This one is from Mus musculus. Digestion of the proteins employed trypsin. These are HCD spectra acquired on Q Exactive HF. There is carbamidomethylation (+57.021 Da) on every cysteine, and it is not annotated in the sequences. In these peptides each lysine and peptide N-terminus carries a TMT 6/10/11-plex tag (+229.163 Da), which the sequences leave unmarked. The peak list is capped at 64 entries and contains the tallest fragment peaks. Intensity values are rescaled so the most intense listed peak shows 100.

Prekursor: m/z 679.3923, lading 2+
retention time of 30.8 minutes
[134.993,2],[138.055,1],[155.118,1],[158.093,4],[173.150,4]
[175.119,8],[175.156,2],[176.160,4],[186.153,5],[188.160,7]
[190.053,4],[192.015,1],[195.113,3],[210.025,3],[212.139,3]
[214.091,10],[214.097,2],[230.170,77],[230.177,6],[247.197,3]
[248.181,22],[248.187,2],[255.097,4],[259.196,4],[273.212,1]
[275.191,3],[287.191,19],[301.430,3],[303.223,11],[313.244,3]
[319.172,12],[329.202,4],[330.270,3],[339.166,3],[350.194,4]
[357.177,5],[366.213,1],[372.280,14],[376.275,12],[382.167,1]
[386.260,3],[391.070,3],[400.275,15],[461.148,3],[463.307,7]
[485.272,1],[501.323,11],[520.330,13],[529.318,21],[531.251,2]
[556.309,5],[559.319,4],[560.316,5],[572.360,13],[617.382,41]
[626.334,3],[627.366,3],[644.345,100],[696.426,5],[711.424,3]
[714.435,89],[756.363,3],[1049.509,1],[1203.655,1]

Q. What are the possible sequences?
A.
1. GLEDPPGSK | 0.99

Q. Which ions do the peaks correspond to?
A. 376.275 y1; 463.307 y2; 520.330 y3; 617.382 y4; 714.435 y5; 287.191 b1; 400.275 b2; 529.318 b3; 644.345 b4; 696.426 y5-H2O; 626.334 b4-H2O; 259.196 a1; 372.280 a2; 501.323 a3; 195.113 internal PP; 339.166 internal PPGS; 230.170 intact tag

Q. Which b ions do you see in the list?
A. b1, b2, b3 and b4.

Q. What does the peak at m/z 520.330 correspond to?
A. For m/z 520.330, the assignment is y3: the last 3 residues (GSK), charge 1+.

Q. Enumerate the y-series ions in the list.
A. y1, y2, y3, y4 and y5.

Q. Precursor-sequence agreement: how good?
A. From the calculated m/z, 679.3900, an error of +3.4 ppm follows.